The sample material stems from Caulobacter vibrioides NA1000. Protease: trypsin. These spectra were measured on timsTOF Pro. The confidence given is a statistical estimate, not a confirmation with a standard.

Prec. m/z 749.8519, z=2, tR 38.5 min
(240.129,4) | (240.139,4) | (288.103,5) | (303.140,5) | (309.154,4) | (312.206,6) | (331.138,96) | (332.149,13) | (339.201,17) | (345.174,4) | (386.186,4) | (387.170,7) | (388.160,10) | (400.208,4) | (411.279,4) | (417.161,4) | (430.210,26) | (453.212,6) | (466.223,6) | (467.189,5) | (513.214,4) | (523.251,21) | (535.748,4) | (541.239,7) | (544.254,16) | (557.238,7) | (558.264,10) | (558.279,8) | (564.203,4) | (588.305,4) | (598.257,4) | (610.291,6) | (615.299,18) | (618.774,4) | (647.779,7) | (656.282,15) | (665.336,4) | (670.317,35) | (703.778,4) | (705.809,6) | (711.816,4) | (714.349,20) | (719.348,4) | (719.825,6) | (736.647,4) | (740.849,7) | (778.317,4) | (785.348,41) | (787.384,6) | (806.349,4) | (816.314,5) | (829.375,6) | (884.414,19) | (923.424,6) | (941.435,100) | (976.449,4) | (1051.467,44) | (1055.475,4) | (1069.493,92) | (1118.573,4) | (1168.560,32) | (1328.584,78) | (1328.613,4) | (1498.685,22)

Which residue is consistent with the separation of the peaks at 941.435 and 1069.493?
The observed gap, 128.058, agrees with the residue mass of glutamine (Q), 128.059.

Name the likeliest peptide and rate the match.
AVC(cam)VQGVDFGFDGK (very high)

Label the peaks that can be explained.
331.138 b3, 430.210 b4, 466.223 y4, 467.189 internal DFGF, 523.251 y5, 541.239 b5-NH3, 558.264 b5, 598.257 b6-NH3, 615.299 b6, 656.282 y12-NH3²⁺, 670.317 y6, 705.809 y13-NH3²⁺, 714.349 b7, 740.849 prec-H2O²⁺, 785.348 y7, 829.375 b8, 884.414 y8, 923.424 y9-H2O, 941.435 y9, 976.449 b9, 1051.467 y10-H2O, 1069.493 y10, 1168.560 y11, 1328.584 y12, 1498.685 prec

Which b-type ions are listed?
b3, b4, b5, b6, b7, b8 and b9.

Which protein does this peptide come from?
Citrate lyase beta chain/citryl-CoA lyase subunit (CCNA_03774, A0A0H3CCF9), residues 207 to 220.

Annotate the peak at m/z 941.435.
For m/z 941.435, the assignment is y9: the last 9 residues (GVDFGFDGK), charge 1+.